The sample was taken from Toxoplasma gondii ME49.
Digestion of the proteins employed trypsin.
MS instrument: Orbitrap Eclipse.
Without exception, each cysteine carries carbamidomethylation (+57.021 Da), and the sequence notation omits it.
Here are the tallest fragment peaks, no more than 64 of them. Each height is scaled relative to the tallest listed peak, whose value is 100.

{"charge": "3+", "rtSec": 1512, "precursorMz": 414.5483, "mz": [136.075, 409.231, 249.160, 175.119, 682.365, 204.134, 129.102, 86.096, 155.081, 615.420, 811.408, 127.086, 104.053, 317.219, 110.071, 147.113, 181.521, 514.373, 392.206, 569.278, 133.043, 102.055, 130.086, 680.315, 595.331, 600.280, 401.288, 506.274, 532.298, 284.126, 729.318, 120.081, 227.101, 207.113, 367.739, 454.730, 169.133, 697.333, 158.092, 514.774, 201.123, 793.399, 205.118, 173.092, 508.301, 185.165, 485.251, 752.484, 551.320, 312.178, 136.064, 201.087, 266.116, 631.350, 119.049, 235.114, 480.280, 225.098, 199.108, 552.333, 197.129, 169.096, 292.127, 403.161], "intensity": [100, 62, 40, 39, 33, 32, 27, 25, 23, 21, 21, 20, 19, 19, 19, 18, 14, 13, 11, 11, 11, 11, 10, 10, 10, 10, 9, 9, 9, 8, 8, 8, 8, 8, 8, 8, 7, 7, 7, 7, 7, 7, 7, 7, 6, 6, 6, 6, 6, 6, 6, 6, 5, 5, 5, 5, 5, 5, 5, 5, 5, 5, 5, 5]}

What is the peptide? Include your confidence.
YLGPESSVPHR (prob. 99%)

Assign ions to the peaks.
imm. Y = 136.08; y3 = 409.23; a2 = 249.16; y1 = 175.12; y6 = 682.37; imm. L/I = 86.10; internal GP = 155.08; y7 = 811.41; internal GP-28 = 127.09; imm. H = 110.07; y3-17 = 392.21; imm. E = 102.06; y5 = 595.33; internal GPE = 284.13; internal PE = 227.10; y8(2+) = 454.73; internal VP-28 = 169.13; y1-17 = 158.09; y7-18 = 793.40; y3(2+) = 205.12; y4 = 508.30; y2 = 312.18; internal GPE-18 = 266.12; internal PE-28 = 199.11; internal VP = 197.13

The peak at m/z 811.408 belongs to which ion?
Peak at m/z 811.408, assigned y7: the last 7 residues (ESSVPHR), charge 1+.

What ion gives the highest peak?
Identity of m/z 136.075: imm. Y - the immonium ion of tyrosine.